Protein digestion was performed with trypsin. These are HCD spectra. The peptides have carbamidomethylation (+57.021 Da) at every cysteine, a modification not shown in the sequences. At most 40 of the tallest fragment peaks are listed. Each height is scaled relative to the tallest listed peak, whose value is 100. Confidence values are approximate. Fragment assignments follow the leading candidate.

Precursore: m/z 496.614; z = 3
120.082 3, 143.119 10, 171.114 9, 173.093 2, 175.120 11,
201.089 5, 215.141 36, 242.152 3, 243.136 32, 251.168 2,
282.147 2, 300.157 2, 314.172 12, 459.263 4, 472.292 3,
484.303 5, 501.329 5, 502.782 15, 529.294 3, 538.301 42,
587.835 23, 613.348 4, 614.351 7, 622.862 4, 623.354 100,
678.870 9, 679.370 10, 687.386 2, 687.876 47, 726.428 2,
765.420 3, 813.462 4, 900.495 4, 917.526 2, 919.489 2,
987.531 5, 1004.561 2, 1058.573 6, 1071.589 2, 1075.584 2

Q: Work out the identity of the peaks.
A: 175.120 -> y1 +R | 501.329 -> y4 +GLR | 251.168 -> y4^2+ | 917.526 -> y8 | 459.263 -> y8^2+ | 1004.561 -> y9 +S | 502.782 -> y9^2+ | 1075.584 -> y10 +A | 538.301 -> y10^2+ | 587.835 -> y11^2+ +V | 623.354 -> y12^2+ +A | 687.876 -> y13^2+ +E | 243.136 -> b2 +IE | 314.172 -> b3 +A | 484.303 -> y4-NH3 | 613.348 -> y5-NH3 | 726.428 -> y6-NH3 | 813.462 -> y7-NH3 | 900.495 -> y8-NH3 | 987.531 -> y9-NH3 | 1058.573 -> y10-NH3 | 529.294 -> y10-H2O^2+ | 614.351 -> y12-H2O^2+ | 678.870 -> y13-H2O^2+ | 215.141 -> a2 | 143.119 -> internal AV-CO | 171.114 -> internal AV | 173.093 -> internal EA-CO | 201.089 -> internal EA | 242.152 -> internal AVA | 282.147 -> internal EAV-H2O | 300.157 -> internal EAV | 679.370 -> y13-H2O^2+ isotope

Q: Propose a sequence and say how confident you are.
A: IEAVASSSLQ[Deamidated]GLRR
Estimated confidence: firm